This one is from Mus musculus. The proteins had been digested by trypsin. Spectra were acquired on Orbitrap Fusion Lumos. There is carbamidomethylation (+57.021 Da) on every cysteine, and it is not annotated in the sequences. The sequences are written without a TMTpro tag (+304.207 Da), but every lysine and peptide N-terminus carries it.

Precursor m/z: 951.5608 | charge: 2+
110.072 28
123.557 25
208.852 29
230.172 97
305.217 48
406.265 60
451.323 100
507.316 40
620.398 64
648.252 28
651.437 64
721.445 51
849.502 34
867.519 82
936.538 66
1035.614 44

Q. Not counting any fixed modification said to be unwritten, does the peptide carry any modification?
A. No reportable modification.

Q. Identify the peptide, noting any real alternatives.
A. TTLTQSVSESLK, confident

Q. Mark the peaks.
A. 305.217 intact tag, 406.265 b1, 451.323 y1, 507.316 b2, 620.398 b3, 651.437 y3, 721.445 b4, 849.502 b5, 867.519 y5, 936.538 b6, 1035.614 b7

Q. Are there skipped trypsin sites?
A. None.

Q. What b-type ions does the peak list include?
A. b1, b2, b3, b4, b5, b6 and b7.